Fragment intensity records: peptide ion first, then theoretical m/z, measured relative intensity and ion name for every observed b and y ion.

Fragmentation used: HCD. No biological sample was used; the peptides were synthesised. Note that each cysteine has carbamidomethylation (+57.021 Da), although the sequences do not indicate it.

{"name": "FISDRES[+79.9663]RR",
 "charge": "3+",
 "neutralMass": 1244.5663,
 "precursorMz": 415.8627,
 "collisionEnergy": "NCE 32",
 "Mz": [175.119, 261.160, 392.185, 493.214, 498.218, 549.756],
 "I": [839, 90, 200, 999, 130, 320],
 "ann": ["y_1", "b_2", "y_5++", "y_7++", "y_3", "y_8++"]}

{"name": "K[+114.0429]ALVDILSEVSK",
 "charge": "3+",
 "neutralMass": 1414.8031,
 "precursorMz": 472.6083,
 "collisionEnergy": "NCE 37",
 "Mz": [147.113, 234.145, 314.182, 333.213, 427.266, 462.256, 526.335, 549.288, 641.362, 662.372, 754.446, 775.456, 890.483, 989.551],
 "I": [170, 709, 230, 350, 599, 200, 150, 999, 569, 569, 350, 60, 80, 20],
 "ann": ["y_1", "y_2", "b_2", "y_3", "b_3", "y_4", "b_4", "y_5", "b_5", "y_6", "b_6", "y_7", "y_8", "y_9"]}

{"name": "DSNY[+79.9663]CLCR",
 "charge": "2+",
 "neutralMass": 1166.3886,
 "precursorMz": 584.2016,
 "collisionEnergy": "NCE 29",
 "Mz": [175.119, 203.066, 317.109, 335.150, 426.151, 448.234, 483.172, 526.688, 560.139, 608.264, 720.169, 851.294, 965.337],
 "I": [420, 220, 60, 869, 20, 490, 430, 140, 250, 979, 20, 999, 470],
 "ann": ["y_1", "b_2", "b_3", "y_2", "y_5++", "y_3", "y_6++", "y_7++", "b_4", "y_4", "b_5", "y_5", "y_6"]}

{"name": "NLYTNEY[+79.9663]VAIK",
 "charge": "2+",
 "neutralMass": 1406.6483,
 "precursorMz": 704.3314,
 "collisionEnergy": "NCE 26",
 "Mz": [147.113, 228.134, 260.197, 331.234, 391.198, 430.302, 458.712, 492.245, 509.236, 590.768, 647.310, 673.332, 735.331, 802.375, 916.418, 1017.465, 1148.466, 1180.529],
 "I": [120, 539, 50, 90, 400, 50, 30, 60, 40, 430, 60, 140, 10, 120, 430, 969, 20, 999],
 "ann": ["y_1", "b_2", "y_2", "y_3", "b_3", "y_4", "y_7++", "b_4", "y_8++", "y_9++", "y_10++", "y_5", "b_6", "y_6", "y_7", "y_8", "b_9", "y_9"]}

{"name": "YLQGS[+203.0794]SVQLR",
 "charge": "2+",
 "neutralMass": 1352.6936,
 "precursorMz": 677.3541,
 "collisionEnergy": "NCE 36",
 "Mz": [175.119, 277.155, 288.203, 405.213, 416.262, 462.235, 515.330, 602.362, 892.473, 949.495, 1077.553],
 "I": [999, 669, 390, 260, 749, 90, 350, 519, 100, 659, 470],
 "ann": ["y_1", "b_2", "y_2", "b_3", "y_3", "b_4", "y_4", "y_5", "y_6", "y_7", "y_8"]}

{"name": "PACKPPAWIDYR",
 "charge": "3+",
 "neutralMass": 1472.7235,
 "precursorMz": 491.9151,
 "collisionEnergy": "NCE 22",
 "Mz": [169.097, 175.119, 277.641, 283.650, 326.168, 329.128, 338.182, 361.686, 376.690, 453.209, 454.726, 457.223, 509.261, 511.268, 554.276, 566.293, 568.781, 573.309, 653.324, 688.843, 722.365, 752.373, 823.410, 908.445, 920.462, 1017.515],
 "I": [130, 10, 20, 20, 30, 40, 779, 110, 30, 110, 170, 40, 140, 60, 20, 130, 999, 60, 340, 330, 50, 100, 30, 20, 20, 100],
 "ann": ["b_2", "y_1", "b_5++", "y_4++", "b_6++", "b_3", "y_2", "b_7++", "y_5++", "y_3", "b_8++", "b_4", "y_8++", "b_9++", "b_5", "y_4", "b_10++", "y_9++", "y_10++", "y_11++", "b_7", "y_5", "y_6", "b_8", "y_7", "y_8"]}

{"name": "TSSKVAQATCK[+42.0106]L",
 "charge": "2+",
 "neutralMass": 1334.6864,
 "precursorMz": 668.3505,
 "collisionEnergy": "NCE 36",
 "Mz": [132.102, 189.087, 302.207, 404.214, 462.238, 503.282, 563.286, 574.320, 702.378, 773.415, 874.463, 1034.494],
 "I": [30, 120, 999, 100, 280, 450, 60, 410, 280, 280, 240, 150],
 "ann": ["y_1", "b_2", "y_2", "b_4", "y_3", "b_5", "y_4", "b_6", "b_7", "b_8", "b_9", "b_10"]}

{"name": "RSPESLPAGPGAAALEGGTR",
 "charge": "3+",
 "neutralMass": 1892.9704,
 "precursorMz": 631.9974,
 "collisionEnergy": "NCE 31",
 "Mz": [175.119, 244.140, 276.167, 316.672, 333.188, 335.680, 384.206, 390.210, 419.725, 448.235, 470.236, 496.762, 500.265, 519.252, 525.272, 528.775, 557.268, 560.791, 564.294, 596.309, 612.820, 631.828, 632.336, 670.352, 688.370, 703.373, 767.405, 774.410, 838.442, 845.448, 895.463, 902.469, 999.522, 1049.537, 1056.543, 1120.575, 1127.580, 1191.612, 1224.633, 1262.649],
 "I": [60, 30, 20, 20, 50, 30, 80, 380, 40, 110, 60, 70, 440, 420, 310, 120, 180, 170, 20, 110, 220, 130, 999, 909, 10, 619, 10, 599, 320, 160, 679, 270, 230, 60, 130, 20, 60, 20, 40, 30],
 "ann": ["y_1", "b_2", "y_2", "y_6++", "y_3", "b_6++", "b_7++", "y_4", "b_8++", "b_9++", "b_4", "b_10++", "y_11++", "y_5", "b_11++", "y_12++", "b_5", "b_12++", "y_13++", "b_13++", "y_14++", "b_14++", "y_6", "b_6", "b_15++", "y_7", "b_7", "y_8", "b_8", "y_9", "b_9", "y_10", "y_11", "b_11", "y_12", "b_12", "y_13", "b_13", "y_14", "b_14"]}

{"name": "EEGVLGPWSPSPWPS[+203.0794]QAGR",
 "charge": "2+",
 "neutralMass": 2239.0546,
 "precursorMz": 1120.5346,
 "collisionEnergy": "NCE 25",
 "Mz": [316.114, 415.182, 528.266, 585.288, 818.400, 828.394, 856.905, 868.420, 913.447, 955.452, 1101.532, 1139.537, 1285.617, 1372.649, 1422.669, 1655.781],
 "I": [80, 250, 260, 250, 549, 100, 270, 350, 150, 559, 350, 130, 999, 360, 250, 150],
 "ann": ["b_3", "b_4", "b_5", "b_6", "y_6", "y_13++", "y_14++", "b_8", "y_15++", "b_9", "y_8", "b_11", "y_10", "y_11", "b_13", "y_13"]}

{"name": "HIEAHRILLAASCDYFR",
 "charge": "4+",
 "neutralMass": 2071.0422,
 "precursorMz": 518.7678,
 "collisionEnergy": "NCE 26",
 "Mz": [175.119, 243.129, 251.150, 300.642, 322.187, 324.191, 361.886, 372.699, 380.658, 385.565, 409.244, 424.174, 429.241, 438.254, 459.692, 485.251, 485.783, 529.940, 542.325, 577.843, 600.278, 613.362, 656.878, 760.308, 794.407, 847.340, 918.377],
 "I": [60, 30, 110, 10, 190, 30, 80, 20, 190, 140, 80, 150, 50, 100, 20, 360, 190, 10, 460, 999, 719, 759, 200, 350, 70, 230, 40],
 "ann": ["y_1", "y_3++", "b_2", "y_4++", "y_2", "b_8+++", "b_9+++", "b_6++", "y_5++", "b_10+++", "b_11+++", "y_6++", "b_7++", "b_12+++", "y_7++", "y_3", "b_8++", "b_14+++", "b_9++", "b_10++", "y_4", "b_11++", "b_12++", "y_5", "b_14++", "y_6", "y_7"]}

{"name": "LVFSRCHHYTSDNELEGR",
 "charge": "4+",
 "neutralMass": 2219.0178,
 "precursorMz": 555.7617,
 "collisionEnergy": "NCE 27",
 "Mz": [175.119, 213.160, 232.140, 237.637, 361.183, 474.267, 501.898, 519.259, 539.912, 582.927, 600.790, 603.310, 651.314, 669.962, 717.353, 752.344, 809.365, 873.886, 900.451, 930.428, 1037.510],
 "I": [40, 80, 290, 100, 999, 609, 40, 50, 80, 60, 60, 100, 60, 30, 10, 410, 659, 679, 50, 30, 40],
 "ann": ["y_1", "b_2", "y_2", "y_4++", "y_3", "y_4", "b_12+++", "b_8++", "b_13+++", "b_14+++", "b_9++", "y_5", "b_10++", "y_16+++", "y_6", "b_12++", "b_13++", "b_14++", "b_7", "b_15++", "b_8"]}

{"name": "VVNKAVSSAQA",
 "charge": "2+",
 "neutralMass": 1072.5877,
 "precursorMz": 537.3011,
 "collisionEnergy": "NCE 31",
 "Mz": [199.144, 218.114, 289.151, 313.187, 376.183, 393.229, 428.748, 441.282, 463.215, 492.777, 512.319, 562.283, 611.388, 698.420, 761.415, 785.452, 856.489, 875.458, 974.527, 984.547],
 "I": [999, 776, 184, 184, 39, 171, 184, 145, 184, 66, 421, 53, 789, 302, 66, 500, 670, 683, 79, 53],
 "ann": ["b_2", "y_2", "y_3", "b_3", "y_4", "b_8++", "b_9++", "b_4", "y_5", "b_10++", "b_5", "y_6", "b_6", "b_7", "y_8", "b_8", "b_9", "y_9", "y_10", "b_10"]}

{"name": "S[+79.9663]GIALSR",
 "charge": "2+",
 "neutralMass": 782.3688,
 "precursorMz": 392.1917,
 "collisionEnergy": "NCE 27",
 "Mz": [175.119, 262.151, 280.182, 338.111, 375.235, 446.272, 559.356, 616.378],
 "I": [40, 80, 20, 100, 200, 999, 40, 70],
 "ann": ["y_1", "y_2", "y_5++", "b_3", "y_3", "y_4", "y_5", "y_6"]}

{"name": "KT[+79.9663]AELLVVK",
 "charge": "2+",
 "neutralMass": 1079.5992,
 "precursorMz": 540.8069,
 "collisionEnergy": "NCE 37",
 "Mz": [147.113, 246.181, 310.116, 345.250, 458.334, 510.196, 571.418, 623.280, 700.460, 736.364, 771.497, 835.432, 934.501, 952.511],
 "I": [999, 829, 146, 414, 244, 73, 195, 268, 146, 341, 609, 171, 24, 24],
 "ann": ["y_1", "y_2", "b_2", "y_3", "y_4", "b_4", "y_5", "b_5", "y_6", "b_6", "y_7", "b_7", "b_8", "y_8"]}